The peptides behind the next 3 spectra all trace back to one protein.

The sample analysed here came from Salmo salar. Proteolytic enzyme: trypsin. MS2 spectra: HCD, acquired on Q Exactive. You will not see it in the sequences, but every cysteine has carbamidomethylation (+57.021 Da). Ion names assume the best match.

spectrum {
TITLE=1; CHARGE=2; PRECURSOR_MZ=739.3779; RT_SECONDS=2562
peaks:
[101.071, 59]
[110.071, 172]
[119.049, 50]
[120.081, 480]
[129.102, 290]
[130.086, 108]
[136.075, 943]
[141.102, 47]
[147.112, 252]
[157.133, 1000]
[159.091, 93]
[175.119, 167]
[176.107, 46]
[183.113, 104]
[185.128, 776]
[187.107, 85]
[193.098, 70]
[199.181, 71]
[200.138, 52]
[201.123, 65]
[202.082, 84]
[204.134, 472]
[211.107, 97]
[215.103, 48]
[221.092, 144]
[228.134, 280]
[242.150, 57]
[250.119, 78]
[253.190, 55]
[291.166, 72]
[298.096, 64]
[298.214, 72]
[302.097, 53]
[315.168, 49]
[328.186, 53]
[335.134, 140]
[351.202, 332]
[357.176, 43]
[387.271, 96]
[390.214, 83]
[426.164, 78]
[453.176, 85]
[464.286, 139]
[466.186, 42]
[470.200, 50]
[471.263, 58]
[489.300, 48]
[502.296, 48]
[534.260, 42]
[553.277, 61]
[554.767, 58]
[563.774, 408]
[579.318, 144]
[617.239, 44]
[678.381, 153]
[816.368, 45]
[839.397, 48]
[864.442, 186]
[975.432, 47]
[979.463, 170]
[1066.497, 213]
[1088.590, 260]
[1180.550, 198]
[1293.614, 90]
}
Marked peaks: 147.112 [y1], 204.134 [y2], 351.202 [y3], 464.286 [y4], 579.318 [y5], 678.381 [y6], 864.442 [y8], 979.463 [y9], 1066.497 [y10], 1180.550 [y11], 1293.614 [y12], 185.128 [b2], 298.214 [b3], 129.102 [y1-18], 130.086 [y1-17], 187.107 [y2-17], 157.133 [a2], 200.138 [internal IN-28], 202.082 [internal NS], 215.103 [internal VD], 228.134 [internal IN], 302.097 [internal DGE], 315.168 [internal INS], 328.186 [internal VDL], 120.081 [imm F]
Rank 1: AIINSDGEVDLFGK (secure, 99%)

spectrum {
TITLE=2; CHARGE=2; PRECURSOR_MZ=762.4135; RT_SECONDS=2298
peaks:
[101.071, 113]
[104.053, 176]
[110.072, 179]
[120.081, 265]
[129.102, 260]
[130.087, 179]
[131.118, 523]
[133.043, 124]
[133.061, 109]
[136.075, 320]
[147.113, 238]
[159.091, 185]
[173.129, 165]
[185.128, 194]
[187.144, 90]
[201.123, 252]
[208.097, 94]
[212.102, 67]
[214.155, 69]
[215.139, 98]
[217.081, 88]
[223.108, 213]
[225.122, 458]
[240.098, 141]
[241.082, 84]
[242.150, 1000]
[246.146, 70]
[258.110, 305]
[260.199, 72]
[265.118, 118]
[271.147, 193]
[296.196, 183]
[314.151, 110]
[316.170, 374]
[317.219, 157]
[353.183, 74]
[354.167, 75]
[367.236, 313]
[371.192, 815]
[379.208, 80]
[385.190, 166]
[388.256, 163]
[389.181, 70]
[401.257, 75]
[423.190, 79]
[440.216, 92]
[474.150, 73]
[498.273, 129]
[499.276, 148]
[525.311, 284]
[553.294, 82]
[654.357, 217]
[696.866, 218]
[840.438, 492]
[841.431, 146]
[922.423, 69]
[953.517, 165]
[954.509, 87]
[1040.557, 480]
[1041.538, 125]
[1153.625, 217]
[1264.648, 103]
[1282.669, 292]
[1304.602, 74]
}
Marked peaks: 147.113 [y1], 260.199 [y2], 317.219 [y3], 388.256 [y4], 525.311 [y5], 654.357 [y6], 840.438 [y7], 953.517 [y8], 1040.557 [y9], 1153.625 [y10], 1282.669 [y11], 242.150 [b2], 371.192 [b3], 1264.648 [b11], 129.102 [y1-18], 130.087 [y1-17], 696.866 [y12-18^2], 225.122 [b2-17], 353.183 [b3-18], 354.167 [b3-17], 553.294 [b5-18], 214.155 [a2], 173.129 [internal LS-28], 201.123 [internal LS], 240.098 [internal QE-18], 258.110 [internal QE], 379.208 [internal HAGL], 101.071 [imm Q], 110.072 [imm H], 159.091 [imm W]
Rank 1: IQELSLWEHAGLK (secure, 99%)

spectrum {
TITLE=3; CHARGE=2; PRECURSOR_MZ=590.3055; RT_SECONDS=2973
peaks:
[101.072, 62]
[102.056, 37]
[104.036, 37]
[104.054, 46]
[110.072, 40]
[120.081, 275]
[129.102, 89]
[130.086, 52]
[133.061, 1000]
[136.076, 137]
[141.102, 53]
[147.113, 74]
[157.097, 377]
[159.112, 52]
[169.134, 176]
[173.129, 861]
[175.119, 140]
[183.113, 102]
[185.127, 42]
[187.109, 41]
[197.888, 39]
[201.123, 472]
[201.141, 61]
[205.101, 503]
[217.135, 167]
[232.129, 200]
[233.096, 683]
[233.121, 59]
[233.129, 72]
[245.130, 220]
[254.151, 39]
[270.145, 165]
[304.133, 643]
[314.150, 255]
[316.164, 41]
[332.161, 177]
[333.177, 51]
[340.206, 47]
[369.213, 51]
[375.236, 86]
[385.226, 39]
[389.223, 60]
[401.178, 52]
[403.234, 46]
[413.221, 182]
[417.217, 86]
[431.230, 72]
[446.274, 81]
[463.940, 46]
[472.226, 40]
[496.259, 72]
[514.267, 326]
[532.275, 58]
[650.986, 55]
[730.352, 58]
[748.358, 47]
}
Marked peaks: 133.061 [y1], 232.129 [y2], 333.177 [y3], 233.096 [b2], 304.133 [b3], 417.217 [b4], 514.267 [b5], 496.259 [b5-18], 205.101 [a2], 389.223 [a4], 159.112 [internal SV-28], 173.129 [internal VT-28], 183.113 [internal VT-18], 185.127 [internal AL], 187.109 [internal SV], 201.123 [internal VT], 217.135 [internal PF-28], 245.130 [internal PF], 314.150 [internal PFS-18], 332.161 [internal PFS], 413.221 [internal MALP], 431.230 [internal PFSV], 532.275 [internal PFSVT], 104.054 [imm M], 120.081 [imm F]
Rank 1: TMALPFSVTVN (secure, 99%)

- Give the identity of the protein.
  Apolipoprotein B-100 (apoba, A0A1S3SQ44).